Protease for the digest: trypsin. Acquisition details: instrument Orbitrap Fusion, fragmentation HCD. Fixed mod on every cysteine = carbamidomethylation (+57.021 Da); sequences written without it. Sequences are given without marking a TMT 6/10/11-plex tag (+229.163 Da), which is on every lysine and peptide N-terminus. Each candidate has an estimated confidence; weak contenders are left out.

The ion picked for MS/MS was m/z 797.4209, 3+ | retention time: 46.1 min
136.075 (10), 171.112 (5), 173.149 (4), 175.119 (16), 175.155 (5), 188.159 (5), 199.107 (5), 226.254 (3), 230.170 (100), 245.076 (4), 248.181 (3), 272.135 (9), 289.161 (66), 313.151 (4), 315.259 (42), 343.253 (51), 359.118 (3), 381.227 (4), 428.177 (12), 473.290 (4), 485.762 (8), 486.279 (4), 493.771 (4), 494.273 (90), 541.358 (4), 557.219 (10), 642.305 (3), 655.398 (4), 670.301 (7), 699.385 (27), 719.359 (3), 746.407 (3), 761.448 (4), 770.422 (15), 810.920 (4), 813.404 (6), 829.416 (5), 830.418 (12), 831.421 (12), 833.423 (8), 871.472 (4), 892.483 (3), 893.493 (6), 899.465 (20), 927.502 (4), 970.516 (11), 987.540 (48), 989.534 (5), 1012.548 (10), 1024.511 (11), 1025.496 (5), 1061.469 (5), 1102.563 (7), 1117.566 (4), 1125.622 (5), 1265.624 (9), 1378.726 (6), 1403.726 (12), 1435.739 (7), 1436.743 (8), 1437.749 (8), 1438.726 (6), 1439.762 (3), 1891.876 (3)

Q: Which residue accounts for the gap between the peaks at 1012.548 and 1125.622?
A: The gap amounts to 113.074; the matching residue is leucine or isoleucine (L/I) at residue mass 113.084.

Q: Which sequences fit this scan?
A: IPTNDELLYDPEKDNR
Confidence: 0.99

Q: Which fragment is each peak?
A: y1 175.119 | y2 289.161 | y4 761.448 | y4++ 381.227 | y6 987.540 | y6++ 494.273 | y7 1102.563 | y8 1265.624 | y9 1378.726 | y10++ 746.407 | y11++ 810.920 | y15++ 1024.511 | b1 343.253 | b3 541.358 | b4 655.398 | b5 770.422 | b6 899.465 | b7 1012.548 | b8 1125.622 | b10 1403.726 | y2-NH3 272.135 | y6-NH3 970.516 | y6-NH3++ 485.762 | a1 315.259 | a6 871.472 | int(PT-CO) 171.112 | int(PT) 199.107 | int(DE) 245.076 | int(PTN) 313.151 | int(NDE) 359.118 | int(PTND) 428.177 | int(KD) 473.290 | int(PTNDE) 557.219 | int(PTNDEL) 670.301 | int(DPEK) 699.385 | Y immonium 136.075 | intact tag 230.170

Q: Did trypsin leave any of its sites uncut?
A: 1, C-terminal to K13.

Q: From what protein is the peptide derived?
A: E2F-associated phosphoprotein (EAPP, Q56P03), residues 131 to 146.